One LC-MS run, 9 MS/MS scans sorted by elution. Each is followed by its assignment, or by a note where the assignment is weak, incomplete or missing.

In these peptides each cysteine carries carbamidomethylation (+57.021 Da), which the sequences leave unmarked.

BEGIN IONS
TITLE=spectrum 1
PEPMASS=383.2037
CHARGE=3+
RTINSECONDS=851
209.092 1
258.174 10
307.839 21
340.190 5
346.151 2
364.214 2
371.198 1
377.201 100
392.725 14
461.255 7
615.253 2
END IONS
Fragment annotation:
ion	m/z
y4^2+	258.174
y6^2+ +PD	364.214
y7^2+ +G	392.725
y8^2+ +H	461.255
y8^3+	307.839
y9^3+ +P	340.190
b2-H2O	209.092
b3-H2O	346.151
b6-H2O	615.253
parent-H2O^3+	377.201
Candidate sequences:
  EPHGPDALRR (probable)
Neutral mass: 1146.589 Da; Order not fixed by the main ion series: P5-D6, A7-R10

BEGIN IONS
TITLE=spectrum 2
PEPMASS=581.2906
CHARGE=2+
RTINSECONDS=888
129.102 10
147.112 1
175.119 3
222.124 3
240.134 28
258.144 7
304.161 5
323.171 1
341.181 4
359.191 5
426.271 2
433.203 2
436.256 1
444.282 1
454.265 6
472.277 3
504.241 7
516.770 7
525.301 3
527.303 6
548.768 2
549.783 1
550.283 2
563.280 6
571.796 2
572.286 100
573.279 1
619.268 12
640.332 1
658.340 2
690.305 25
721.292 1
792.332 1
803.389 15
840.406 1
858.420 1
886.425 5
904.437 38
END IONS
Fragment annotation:
ion	m/z
y1 +R	175.119
y2 +E	304.161
y3 +E	433.203
y4 +A	504.241
y5 +D	619.268
y6 +A	690.305
y7 +I	803.389
y8 +T	904.437
y9^2+ +K	516.770
b2 +EK	258.144
b3 +T	359.191
b4 +I	472.277
b6 +AD	658.340
b8 +AE	858.420
y8-H2O	886.425
b2-H2O	240.134
b3-H2O	341.181
b4-H2O	454.265
b5-H2O	525.301
b6-H2O	640.332
b8-H2O	840.406
a4	444.282
parent-H2O^2+	572.286
Candidate sequences:
  EKTIADAEER (secure)
Neutral mass: 1160.567 Da; Order not fixed by the main ion series: none

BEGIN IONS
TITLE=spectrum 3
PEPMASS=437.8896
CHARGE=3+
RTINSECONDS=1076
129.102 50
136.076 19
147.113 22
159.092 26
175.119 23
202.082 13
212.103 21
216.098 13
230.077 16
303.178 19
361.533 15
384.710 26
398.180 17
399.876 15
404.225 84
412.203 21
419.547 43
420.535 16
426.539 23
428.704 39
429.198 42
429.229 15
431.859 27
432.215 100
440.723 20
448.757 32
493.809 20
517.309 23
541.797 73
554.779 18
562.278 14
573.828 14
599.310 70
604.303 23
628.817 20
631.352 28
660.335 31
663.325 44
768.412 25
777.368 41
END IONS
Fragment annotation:
ion	m/z
y1 +R	175.119
y2 +Q	303.178
y3 +T	404.225
y4 +I	517.309
y5 +N	631.352
y6 +H	768.412
y6^2+	384.710
y7^2+ +K	448.757
y8^2+ +W	541.797
y8^3+	361.533
y9^2+ +D	599.310
y9^3+	399.876
b2 +ND	230.077
b6^2+	398.180
a2	202.082
parent-NH3^3+	432.215
immonium W	159.092
Candidate sequences:
  NDWKHNITQR (secure)
Neutral mass: 1310.647 Da; Order not fixed by the main ion series: none

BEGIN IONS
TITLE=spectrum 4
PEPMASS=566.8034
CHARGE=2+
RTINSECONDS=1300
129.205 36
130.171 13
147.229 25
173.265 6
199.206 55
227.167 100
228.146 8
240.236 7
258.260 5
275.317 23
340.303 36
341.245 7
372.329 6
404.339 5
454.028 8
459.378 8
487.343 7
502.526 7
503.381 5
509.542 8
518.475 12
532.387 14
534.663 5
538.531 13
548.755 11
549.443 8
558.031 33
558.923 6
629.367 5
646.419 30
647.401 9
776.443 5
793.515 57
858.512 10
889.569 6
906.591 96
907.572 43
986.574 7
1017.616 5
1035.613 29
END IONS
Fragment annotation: nothing assigned
Candidate sequences:
  PELFNGAEKK (uncertain)
Neutral mass: 1131.592 Da

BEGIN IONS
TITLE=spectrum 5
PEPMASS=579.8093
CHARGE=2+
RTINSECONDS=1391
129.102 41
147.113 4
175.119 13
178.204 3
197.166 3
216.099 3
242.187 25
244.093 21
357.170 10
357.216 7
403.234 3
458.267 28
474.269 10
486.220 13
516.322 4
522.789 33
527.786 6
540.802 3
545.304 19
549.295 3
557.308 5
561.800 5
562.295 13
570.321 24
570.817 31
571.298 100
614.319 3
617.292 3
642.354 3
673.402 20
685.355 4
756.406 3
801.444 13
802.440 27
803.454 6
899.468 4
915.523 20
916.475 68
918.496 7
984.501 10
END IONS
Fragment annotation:
ion	m/z
y1 +R	175.119
y3 +LD	403.234
y4 +A	474.269
y5 +A	545.304
y6 +K	673.402
y7 +E	802.440
y8 +L	915.523
y8^2+	458.267
y9^2+ +E	522.789
b2 +NE	244.093
b4 +LE	486.220
b5 +K	614.319
b6 +A	685.355
b9 +ALD	984.501
a2	216.099
parent-NH3^2+	571.298
Candidate sequences:
  NELEKAALDR (secure)
Neutral mass: 1157.604 Da; Order not fixed by the main ion series: L8-D9

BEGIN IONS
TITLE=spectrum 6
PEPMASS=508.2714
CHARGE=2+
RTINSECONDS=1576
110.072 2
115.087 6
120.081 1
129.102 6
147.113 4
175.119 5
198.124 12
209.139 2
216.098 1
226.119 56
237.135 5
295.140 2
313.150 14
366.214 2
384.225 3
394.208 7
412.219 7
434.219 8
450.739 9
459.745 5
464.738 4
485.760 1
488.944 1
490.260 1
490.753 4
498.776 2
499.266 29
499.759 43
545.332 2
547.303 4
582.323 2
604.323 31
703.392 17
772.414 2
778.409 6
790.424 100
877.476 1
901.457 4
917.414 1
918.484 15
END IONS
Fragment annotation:
ion	m/z
y1 +R	175.119
y3 +CV	434.219
y4 +I	547.303
y5 +G	604.323
y6 +V	703.392
y7 +S	790.424
y8 +Q	918.484
y8^2+	459.745
b2 +PQ	226.119
b3 +S	313.150
b4 +V	412.219
b6 +GI	582.323
y7-H2O	772.414
y8-NH3	901.457
y8-H2O^2+	450.739
b3-H2O	295.140
b4-H2O	394.208
a2	198.124
a4	384.225
parent-H2O^2+	499.266
parent-NH3^2+	499.759
internal QS	216.098
Candidate sequences:
  PQSVGICVR (secure)
Neutral mass: 1014.528 Da; Order not fixed by the main ion series: C7-V8

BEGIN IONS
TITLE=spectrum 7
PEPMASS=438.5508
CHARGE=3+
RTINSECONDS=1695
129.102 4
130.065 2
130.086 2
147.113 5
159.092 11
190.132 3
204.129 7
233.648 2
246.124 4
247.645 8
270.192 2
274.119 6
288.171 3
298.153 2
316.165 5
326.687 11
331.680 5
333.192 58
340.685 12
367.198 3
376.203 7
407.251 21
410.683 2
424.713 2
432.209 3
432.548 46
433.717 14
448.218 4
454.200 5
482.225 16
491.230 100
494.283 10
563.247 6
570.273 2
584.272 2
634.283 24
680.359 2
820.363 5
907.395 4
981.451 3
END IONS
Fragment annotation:
ion	m/z
y1 +K	147.113
y2 +W	333.192
y3 +D	448.218
y4 +D	563.247
y5 +A	634.283
y6 +W	820.363
y6^2+	410.683
y7 +S	907.395
y7^2+	454.200
b2 +RL	270.192
b3 +H	407.251
b3^2+	204.129
b4 +S	494.283
b4^2+	247.645
b5 +W	680.359
b5^2+	340.685
b6^2+ +A	376.203
b7^2+ +D	433.717
b8 +D	981.451
b8^2+	491.230
b9^2+ +W	584.272
y1-H2O	129.102
y1-NH3	130.086
y2-NH3	316.165
b5-H2O^2+	331.680
b6-H2O^2+	367.198
b7-H2O^2+	424.713
b8-H2O^2+	482.225
parent-H2O^3+	432.548
internal SW-CO	246.124
internal SW	274.119
immonium W	159.092
Candidate sequences:
  RLHSWADDWK (secure)
Neutral mass: 1312.631 Da; Order not fixed by the main ion series: R1-L2

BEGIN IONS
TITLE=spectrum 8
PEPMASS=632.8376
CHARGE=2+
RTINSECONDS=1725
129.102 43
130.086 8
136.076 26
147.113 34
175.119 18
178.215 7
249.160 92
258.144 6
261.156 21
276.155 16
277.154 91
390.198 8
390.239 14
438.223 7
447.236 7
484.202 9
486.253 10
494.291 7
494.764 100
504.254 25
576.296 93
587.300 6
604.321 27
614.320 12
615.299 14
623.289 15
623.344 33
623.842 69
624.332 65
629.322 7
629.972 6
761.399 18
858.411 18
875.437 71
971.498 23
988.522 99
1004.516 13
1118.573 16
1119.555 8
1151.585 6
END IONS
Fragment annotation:
ion	m/z
y1 +K	147.113
y2 +N	261.156
y3 +W	447.236
y4 +G	504.254
y6 +EK	761.399
y7 +N	875.437
y7^2+	438.223
y8 +L	988.522
y8^2+	494.764
y9 +Y	1151.585
y9^2+	576.296
b2 +LY	277.154
b3 +L	390.239
b8	1004.516
b9 +N	1118.573
y1-H2O	129.102
y1-NH3	130.086
y7-NH3	858.411
y8-NH3	971.498
y8-NH3^2+	486.253
a2	249.160
internal EK	258.144
immonium Y	136.076
Candidate sequences:
  LYLNEKGWNK (secure)
Neutral mass: 1263.661 Da; Order not fixed by the main ion series: E5-K6

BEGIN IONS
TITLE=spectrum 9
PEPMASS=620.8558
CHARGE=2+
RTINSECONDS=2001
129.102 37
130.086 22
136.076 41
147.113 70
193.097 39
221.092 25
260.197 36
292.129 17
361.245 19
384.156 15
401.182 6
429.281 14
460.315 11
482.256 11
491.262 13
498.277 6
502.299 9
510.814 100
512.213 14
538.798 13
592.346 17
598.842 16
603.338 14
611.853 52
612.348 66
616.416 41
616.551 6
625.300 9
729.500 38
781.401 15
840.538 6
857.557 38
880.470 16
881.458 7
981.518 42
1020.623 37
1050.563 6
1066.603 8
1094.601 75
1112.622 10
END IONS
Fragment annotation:
ion	m/z
y1 +K	147.113
y2 +L	260.197
y3 +T	361.245
y4 +V	460.315
y5 +R	616.416
y6 +I	729.500
y7 +Q	857.557
y7^2+	429.281
y8 +Y	1020.623
y8^2+	510.814
y9^2+ +Y	592.346
b2 +GY	221.092
b3 +Y	384.156
b4 +Q	512.213
b5 +I	625.300
b6 +R	781.401
b7 +V	880.470
b8 +T	981.518
b8^2+	491.262
b9 +L	1094.601
y1-H2O	129.102
y1-NH3	130.086
y7-NH3	840.538
y8-NH3^2+	502.299
b8-H2O^2+	482.256
b9-H2O^2+	538.798
a2	193.097
a9	1066.603
parent-H2O^2+	611.853
parent-NH3^2+	612.348
internal YQ	292.129
immonium Y	136.076
Candidate sequences:
  GYYQIRVTLK (secure)
Neutral mass: 1239.697 Da; Order not fixed by the main ion series: none

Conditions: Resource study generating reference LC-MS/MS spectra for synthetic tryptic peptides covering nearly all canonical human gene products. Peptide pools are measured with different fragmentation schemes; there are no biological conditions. Conditions of this sample: run type: standard. Tandem mass spectra were obtained by HCD. These are synthetic peptides, not a digest.